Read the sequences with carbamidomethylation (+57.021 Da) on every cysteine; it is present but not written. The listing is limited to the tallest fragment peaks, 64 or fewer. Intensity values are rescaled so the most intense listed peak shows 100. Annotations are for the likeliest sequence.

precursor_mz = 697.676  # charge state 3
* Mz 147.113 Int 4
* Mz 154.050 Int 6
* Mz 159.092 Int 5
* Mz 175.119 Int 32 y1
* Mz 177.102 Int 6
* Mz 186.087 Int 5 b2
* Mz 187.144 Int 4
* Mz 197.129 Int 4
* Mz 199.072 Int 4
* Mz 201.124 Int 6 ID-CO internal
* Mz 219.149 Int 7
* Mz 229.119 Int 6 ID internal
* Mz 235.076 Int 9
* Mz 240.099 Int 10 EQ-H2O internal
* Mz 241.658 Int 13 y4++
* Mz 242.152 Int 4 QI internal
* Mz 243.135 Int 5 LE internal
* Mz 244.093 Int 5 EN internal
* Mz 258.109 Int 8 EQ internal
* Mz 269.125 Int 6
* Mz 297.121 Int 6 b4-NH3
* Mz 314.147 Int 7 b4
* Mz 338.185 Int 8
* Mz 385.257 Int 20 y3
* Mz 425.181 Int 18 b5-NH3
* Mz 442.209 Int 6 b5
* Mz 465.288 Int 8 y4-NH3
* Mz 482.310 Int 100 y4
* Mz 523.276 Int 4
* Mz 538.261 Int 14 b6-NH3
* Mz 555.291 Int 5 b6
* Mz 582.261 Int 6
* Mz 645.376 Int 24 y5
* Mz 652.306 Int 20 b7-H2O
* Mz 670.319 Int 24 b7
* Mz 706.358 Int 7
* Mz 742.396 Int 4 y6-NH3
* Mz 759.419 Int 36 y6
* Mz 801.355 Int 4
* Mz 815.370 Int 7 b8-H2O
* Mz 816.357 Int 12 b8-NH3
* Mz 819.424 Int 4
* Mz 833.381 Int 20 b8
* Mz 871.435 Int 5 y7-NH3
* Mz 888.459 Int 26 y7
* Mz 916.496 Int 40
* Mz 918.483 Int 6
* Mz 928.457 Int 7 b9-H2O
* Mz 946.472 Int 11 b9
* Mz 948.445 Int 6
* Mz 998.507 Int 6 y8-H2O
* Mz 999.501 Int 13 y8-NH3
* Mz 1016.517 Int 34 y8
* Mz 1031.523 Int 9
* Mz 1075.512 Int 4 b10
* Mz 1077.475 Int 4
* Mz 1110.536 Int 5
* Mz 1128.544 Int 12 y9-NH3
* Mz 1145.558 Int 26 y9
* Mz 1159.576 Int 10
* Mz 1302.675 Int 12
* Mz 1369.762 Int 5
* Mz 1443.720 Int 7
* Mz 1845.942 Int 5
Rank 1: QGGAQIDYLEQENYPPLR (confidence 99%)
PTMs: none; Theoretical neutral mass: 2090.0069 Da; Matched intensity: 74%; Bonds covered: 14 of 17; Organism: Enterobacter cloacae; Measured neutral mass: 2090.006 Da; Order not shown by the fragments: Q1-G2, G3-A4, P16-L17

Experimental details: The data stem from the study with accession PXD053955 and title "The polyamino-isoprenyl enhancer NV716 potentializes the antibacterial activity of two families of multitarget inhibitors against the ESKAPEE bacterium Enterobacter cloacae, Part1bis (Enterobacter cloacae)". Organism: Enterobacter cloacae. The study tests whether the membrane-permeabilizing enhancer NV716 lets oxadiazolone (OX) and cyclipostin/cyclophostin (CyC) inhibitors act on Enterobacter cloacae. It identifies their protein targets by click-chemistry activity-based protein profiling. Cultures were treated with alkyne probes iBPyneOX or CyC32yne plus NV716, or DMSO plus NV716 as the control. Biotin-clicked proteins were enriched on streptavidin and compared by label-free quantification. Experimental condition: strain: ATCC 23355; material: cell lysate; extract: streptavidin enrichment of click-labelled proteins. Digestion enzyme: trypsin. Instrument for these spectra: Q Exactive Plus. Where isotope peaks gave a fragment's charge, it was converted to its singly charged m/z.